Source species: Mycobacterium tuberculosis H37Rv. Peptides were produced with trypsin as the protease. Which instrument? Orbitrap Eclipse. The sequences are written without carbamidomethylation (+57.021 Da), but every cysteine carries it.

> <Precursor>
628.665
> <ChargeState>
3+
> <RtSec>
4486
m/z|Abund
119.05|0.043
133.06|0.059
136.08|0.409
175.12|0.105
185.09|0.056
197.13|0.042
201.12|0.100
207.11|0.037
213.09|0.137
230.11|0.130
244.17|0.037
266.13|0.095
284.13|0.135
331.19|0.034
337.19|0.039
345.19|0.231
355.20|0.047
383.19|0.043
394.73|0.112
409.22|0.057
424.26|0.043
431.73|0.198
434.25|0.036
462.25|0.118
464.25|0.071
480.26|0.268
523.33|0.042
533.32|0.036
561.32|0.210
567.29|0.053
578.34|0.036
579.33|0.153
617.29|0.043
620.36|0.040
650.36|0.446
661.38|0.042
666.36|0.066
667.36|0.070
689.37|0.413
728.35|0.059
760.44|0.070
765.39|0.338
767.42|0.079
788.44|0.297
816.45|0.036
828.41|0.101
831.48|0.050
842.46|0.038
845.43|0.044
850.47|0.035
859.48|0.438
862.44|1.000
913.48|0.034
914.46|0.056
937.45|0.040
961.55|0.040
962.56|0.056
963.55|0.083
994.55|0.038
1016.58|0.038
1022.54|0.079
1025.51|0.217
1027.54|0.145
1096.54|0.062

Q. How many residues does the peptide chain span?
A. The peptide is 18 residues long.

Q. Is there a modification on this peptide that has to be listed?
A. No.

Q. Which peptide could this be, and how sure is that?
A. {"AGHPVVQVAYPDAVAYAR": "confident, 99%"}

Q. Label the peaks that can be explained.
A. 136.08 [immonium Y] | 175.12 [y_1] | 185.09 [internal PD-CO] | 197.13 [internal PV] | 213.09 [internal PD] | 266.13 [b_3] | 284.13 [internal PDA] | 345.19 [b_7++] | 383.19 [internal PDAV] | 394.73 [b_8++] | 409.22 [y_3] | 424.26 [internal PVVQ] | 431.73 [y_8++] | 434.25 [a_5] | 462.25 [b_5] | 480.26 [y_4] | 523.33 [internal PVVQV] | 533.32 [a_6] | 561.32 [b_6] | 579.33 [y_5] | 617.29 [internal PDAVAY] | 650.36 [y_6] | 661.38 [a_7] | 689.37 [b_7] | 765.39 [y_7] | 788.44 [b_8] | 831.48 [a_9] | 842.46 [b_9-NH3] | 859.48 [b_9] | 862.44 [y_8] | 994.55 [a_10] | 1022.54 [b_10] | 1025.51 [y_9] | 1096.54 [y_10]